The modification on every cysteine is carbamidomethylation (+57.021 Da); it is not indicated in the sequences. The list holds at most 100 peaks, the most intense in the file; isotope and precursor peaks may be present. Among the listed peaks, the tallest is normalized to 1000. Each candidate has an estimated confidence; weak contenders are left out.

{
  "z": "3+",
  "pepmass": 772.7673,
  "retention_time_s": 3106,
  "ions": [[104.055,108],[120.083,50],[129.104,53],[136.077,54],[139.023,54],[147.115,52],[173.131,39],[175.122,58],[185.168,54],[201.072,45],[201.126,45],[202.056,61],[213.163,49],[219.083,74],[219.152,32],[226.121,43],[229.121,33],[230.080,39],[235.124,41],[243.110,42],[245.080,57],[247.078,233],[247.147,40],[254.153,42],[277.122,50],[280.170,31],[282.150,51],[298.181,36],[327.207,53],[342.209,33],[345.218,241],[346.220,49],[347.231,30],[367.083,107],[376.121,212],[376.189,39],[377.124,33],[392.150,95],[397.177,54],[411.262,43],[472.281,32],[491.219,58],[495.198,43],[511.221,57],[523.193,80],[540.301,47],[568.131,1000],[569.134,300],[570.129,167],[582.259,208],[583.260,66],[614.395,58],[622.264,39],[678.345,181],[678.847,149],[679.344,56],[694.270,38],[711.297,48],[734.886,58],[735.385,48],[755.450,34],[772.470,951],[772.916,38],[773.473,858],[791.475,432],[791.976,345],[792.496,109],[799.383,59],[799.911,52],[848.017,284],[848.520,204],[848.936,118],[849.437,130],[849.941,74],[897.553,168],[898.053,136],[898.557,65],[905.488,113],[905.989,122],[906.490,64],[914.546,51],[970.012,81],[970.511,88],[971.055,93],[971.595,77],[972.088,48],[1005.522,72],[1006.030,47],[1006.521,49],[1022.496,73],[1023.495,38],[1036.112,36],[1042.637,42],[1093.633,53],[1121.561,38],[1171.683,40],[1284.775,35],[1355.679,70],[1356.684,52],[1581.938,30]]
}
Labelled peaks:
147.115	y1 +K
347.231	y3 +TV
614.395	y6 +PVA
914.546	y9 +DGK
1042.637	y10 +K
1171.683	y11 +E
1284.775	y12 +I
1581.938	y15 +PTV
791.475	y15(2+)
848.017	y16(2+) +L
897.553	y17(2+) +V
247.078	b2 +MD
376.121	b3 +E
523.193	b4 +F
622.264	b5 +V
129.104	y1-H2O
201.126	y4-NH3(2+)
219.083	a2
495.198	a4
280.170	int(PTV-H2O)
298.181	int(PTV)
342.209	int(VIE)
376.189	int(EFV)
392.150	int(DEF)
411.262	int(VLPT)
491.219	int(DEFV)
104.055	M immonium
120.083	F immonium
377.124	b3 13C
791.976	y15(2+) 13C
848.520	y16(2+) 13C
898.053	y17(2+) 13C
898.557	y17(2+) 13C2
Ranked matches:
1) MDEFVLPTVIEKDGKPVATVK [0.99]
Elemental formula: C105H174N24O32S; Calculated monoisotopic mass: 2315.2447 Da; Precursor mass error: +15.3 ppm; Share of listed intensity explained: 30%; Cleavages seen: 12 of 20; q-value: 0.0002; Neutral mass: 2315.280 Da

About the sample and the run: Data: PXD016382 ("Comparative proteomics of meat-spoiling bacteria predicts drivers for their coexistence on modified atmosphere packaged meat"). Sample details: material: bacterial cells; medium: meat simulation medium; time: exponential growth phase. enzyme=trypsin. MS2 spectra: HCD, acquired on Q Exactive HF-X.